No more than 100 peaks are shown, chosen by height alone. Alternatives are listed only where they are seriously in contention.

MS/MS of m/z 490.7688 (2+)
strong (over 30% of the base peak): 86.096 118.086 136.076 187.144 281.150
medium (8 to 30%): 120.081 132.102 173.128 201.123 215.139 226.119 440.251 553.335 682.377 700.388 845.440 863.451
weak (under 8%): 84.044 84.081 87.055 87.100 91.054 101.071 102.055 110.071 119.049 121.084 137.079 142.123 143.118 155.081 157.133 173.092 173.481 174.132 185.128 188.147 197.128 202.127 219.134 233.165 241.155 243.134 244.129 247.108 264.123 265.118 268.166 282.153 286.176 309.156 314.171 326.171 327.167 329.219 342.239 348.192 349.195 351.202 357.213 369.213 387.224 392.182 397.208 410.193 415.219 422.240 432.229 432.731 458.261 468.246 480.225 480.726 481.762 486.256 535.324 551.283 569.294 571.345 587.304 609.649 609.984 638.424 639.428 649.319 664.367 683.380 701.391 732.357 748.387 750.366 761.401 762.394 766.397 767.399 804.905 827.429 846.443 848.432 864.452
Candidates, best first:
- TIATALEYV [99%]
Mods: none
Formula: C45H73N9O15
Cleavages seen: 7 of 8
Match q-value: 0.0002
Protein: Biogenesis of lysosome-related organelles complex 1 subunit 1 (BLOC1S1, P78537)
Residues: 135-143
Observed mass: 979.523 Da
Residues whose order the peaks leave open: T1-I2
Ions assigned: 136.076 [Y immonium]; 86.096 [L/I immonium]; 187.144 [a(2)]; 118.086 [y(1)]; 281.150 [y(2)]; 700.388 [b(7)]; 682.377 [b(7)-H2O]; 215.139 [b(2)]; 845.440 [b(8)-H2O]; 863.451 [b(8)]; 440.251 [b(5)-H2O]; 226.119 [internal ATA-H2O]; 553.335 [b(6)-H2O]; 701.391 [b(7) iso1]; 286.176 [b(3)]; 173.092 [internal AT]; 458.261 [b(5)]; 102.055 [E immonium]; 137.079 [Y immonium iso1]; 369.213 [b(4)-H2O]; 766.397 [y(7)]; 268.166 [b(3)-H2O]; 185.128 [internal IA]; 683.380 [b(7)-H2O iso1]; 571.345 [b(6)]; 155.081 [internal AT-H2O]; 846.443 [b(8)-H2O iso1]; 864.452 [b(8) iso1]; 157.133 [internal IA-CO]; 243.134 [internal LE]; 87.100 [L/I immonium iso1]; 357.213 [internal IATA]; 387.224 [b(4)]; 282.153 [y(2) iso1]; 84.044 [E-H2O immonium]; 410.193 [y(3)]; 244.129 [internal ATA]; 188.147 [a(2) iso1]; 415.219 [internal TALE]; 314.171 [internal ALE]; 392.182 [y(3)-H2O]; 481.762 [precursor-H2O²⁺]; 748.387 [y(7)-H2O]; 197.128 [b(2)-H2O]; 767.399 [y(7) iso1]

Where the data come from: Species: Homo sapiens. Experimental condition: run type: fraction series; strain: SK-N-MC expressing HLA-A*02:01; material: cells; health: Ewing sarcoma; treatment: interferon gamma; dose: 100 IU/mL; time: 24 h; extract: HLA class I peptides (bb7.2 immunoprecipitation); fraction: 6. No enzymatic digestion preceded the measurement of these peptides. Mass spectrometer: Orbitrap Fusion. Fragmentation method: HCD.